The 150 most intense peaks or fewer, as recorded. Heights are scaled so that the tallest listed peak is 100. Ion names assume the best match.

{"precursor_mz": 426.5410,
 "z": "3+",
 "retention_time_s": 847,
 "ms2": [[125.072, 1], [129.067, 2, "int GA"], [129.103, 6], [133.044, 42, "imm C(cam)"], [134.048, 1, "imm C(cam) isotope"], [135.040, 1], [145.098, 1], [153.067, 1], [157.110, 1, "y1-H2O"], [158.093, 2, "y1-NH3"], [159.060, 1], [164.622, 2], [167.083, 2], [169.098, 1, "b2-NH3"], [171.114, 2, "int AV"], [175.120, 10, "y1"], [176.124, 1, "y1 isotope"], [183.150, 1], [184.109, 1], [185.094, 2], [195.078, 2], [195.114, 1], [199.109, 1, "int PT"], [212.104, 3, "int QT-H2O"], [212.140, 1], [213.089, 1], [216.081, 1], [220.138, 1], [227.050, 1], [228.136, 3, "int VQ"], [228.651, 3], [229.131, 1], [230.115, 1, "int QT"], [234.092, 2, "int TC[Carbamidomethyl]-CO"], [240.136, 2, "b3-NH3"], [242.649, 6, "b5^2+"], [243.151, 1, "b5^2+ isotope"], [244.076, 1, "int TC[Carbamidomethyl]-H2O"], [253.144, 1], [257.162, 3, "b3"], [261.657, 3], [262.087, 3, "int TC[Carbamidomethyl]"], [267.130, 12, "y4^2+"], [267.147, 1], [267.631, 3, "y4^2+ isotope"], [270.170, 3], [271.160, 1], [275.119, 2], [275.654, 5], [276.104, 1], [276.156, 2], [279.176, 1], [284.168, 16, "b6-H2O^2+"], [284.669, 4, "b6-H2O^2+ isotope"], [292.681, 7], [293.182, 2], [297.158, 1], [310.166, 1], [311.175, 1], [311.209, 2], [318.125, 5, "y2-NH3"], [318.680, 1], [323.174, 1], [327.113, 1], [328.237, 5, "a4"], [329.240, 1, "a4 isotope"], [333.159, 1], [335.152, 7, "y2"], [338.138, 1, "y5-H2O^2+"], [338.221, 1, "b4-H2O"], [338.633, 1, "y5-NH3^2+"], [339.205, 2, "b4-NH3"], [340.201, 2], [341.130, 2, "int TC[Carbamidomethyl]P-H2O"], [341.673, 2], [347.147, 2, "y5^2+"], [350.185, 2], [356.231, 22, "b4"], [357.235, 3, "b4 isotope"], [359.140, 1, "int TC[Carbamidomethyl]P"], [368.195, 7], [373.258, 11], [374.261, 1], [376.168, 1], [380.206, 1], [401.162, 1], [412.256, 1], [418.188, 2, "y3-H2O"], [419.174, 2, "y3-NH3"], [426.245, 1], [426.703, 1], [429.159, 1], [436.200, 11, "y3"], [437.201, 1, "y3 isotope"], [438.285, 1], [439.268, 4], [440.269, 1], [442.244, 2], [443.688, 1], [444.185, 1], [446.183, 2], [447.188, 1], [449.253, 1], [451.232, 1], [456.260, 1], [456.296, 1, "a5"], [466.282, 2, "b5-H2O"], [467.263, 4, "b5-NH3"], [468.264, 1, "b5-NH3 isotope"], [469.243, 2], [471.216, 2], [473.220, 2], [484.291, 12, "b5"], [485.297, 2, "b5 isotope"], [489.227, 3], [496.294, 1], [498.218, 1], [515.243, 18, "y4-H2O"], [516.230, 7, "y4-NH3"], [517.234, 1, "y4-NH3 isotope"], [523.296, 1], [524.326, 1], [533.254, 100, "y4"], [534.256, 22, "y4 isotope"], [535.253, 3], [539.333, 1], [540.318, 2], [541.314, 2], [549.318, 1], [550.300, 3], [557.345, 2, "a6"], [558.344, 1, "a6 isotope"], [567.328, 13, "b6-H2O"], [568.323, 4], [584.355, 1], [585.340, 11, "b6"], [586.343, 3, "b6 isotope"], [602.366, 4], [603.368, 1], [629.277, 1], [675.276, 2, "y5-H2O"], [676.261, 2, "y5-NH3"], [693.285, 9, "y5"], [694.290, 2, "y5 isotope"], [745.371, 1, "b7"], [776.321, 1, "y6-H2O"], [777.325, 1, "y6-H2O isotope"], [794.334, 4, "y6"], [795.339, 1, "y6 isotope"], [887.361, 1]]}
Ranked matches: {"KGAVQTC[Carbamidomethyl]PTC[Carbamidomethyl]R": "99%"}
Modifications: carbamidomethylation on C7 and carbamidomethylation on C10 | Molecular formula: C50H88N18O17S2 | Theoretical neutral mass: 1276.6016 Da | Matched intensity: 74% | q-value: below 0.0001 | Source protein: DnaJ homolog subfamily A member 1 (LOC113500490, A0A7E5W8U8) | Protein positions: 150-160 | Order not fixed by the main ion series: K1-A3

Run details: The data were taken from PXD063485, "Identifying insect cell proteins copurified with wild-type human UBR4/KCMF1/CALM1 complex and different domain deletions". The specimen is from Trichoplusia ni. Sample details: strain: High Five cells; material: purified recombinant human UBR4/KCMF1/CALM1 complex with copurified insect proteins; extract: HisTrap affinity and size-exclusion purification. The proteins underwent trypsin digestion. Run on Orbitrap Exploris 480, fragmented with HCD.